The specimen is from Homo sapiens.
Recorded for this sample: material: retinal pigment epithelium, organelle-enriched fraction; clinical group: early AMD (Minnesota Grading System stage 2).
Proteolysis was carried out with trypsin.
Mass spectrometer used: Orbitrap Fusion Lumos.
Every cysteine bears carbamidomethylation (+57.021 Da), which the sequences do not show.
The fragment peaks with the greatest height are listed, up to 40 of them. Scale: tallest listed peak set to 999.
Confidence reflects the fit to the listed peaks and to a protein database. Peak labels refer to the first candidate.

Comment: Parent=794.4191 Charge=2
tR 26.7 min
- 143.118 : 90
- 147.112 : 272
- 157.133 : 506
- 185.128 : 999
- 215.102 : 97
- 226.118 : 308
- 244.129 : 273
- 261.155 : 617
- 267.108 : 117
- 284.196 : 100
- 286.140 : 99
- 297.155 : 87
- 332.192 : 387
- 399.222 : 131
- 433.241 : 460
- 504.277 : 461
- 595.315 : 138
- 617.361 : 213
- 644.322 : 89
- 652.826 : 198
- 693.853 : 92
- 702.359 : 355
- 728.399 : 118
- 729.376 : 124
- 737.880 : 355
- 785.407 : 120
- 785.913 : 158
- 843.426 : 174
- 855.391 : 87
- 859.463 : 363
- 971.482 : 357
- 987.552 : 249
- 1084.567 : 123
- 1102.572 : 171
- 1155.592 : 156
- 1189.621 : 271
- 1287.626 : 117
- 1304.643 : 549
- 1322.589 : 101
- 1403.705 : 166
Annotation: 147.11 = y1 +K, 261.16 = y2 +N, 332.19 = y3 +A, 433.24 = y4 +T, 504.28 = y5 +A, 617.36 = y6 +L, 859.46 = y8 +NQ, 987.55 = y9 +K, 1102.57 = y10 +D, 1189.62 = y11 +S, 595.32 = y11^2, 1304.64 = y12 +D, 652.83 = y12^2, 1403.71 = y13 +V, 702.36 = y13^2, 737.88 = y14^2 +A, 185.13 = b2 +IA, 284.20 = b3 +V, 399.22 = b4 +D, 729.38 = b7 +SDK, 843.43 = b8 +N, 971.48 = b9 +Q, 1084.57 = b10 +L, 1155.59 = b11 +A, 244.13 = y2-NH3, 728.40 = y7-NH3, 1287.63 = y12-NH3, 644.32 = y12-NH3^2, 693.85 = y13-NH3^2, 157.13 = a2, 785.41 = precursor-H2O^2, 785.91 = precursor-NH3^2, 215.10 = internal-VD, 286.14 = internal-AVD
Candidates:
1. IAVDSDKNQLATANK (prob. 0.99)
Modified residues: none | Elemental formula: C66H114N20O25 | Theoretical neutral mass: 1586.8264 Da | Precursor mass error: -1.7 ppm | Explained intensity: 92% | Bond coverage: 14 of 14 | Observed mass: 1586.824 Da | Order taken from the database: none